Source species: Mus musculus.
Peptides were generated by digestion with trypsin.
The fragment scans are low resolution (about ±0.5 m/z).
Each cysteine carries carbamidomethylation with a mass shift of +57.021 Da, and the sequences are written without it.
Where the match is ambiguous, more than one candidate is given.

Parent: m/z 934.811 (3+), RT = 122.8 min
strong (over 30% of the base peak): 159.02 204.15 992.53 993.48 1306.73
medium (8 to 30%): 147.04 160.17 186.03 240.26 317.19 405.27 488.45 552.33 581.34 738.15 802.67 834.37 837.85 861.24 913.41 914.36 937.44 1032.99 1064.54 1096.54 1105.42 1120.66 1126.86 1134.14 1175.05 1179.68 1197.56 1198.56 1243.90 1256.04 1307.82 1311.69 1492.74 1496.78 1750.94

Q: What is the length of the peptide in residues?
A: The peptide is 24 residues long.

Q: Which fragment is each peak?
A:
204.15,y2
992.53,y9
993.48,y9 13C
159.02,imm. W
1306.73,y12
1197.56,b10
317.19,y3
147.04,y1
1032.99,y19^2
861.24,y15^2
1256.04,y22^2
1096.54,b19-H2O^2
1198.56,b10 13C
1496.78,b12
1307.82,y12 13C
405.27,b3
1120.66,y10
1492.74,y13
1243.90,b21^2
552.33,b4
1105.42,b19^2
1064.54,b9-H2O
186.03,y2-H2O
837.85,y22^3

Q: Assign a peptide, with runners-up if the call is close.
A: KYLM[Oxidation]WGLSSDLWGEKPNTSYIIGK
Conf.: very strong, 98%

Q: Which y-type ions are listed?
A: y1, y2, y3, y9, y10, y12, y13, y15, y19 and y22.

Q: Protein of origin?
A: Complement C3 (C3, P01027), residues 1601 to 1624.

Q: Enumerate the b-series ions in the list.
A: b3, b4, b10, b12, b19 and b21.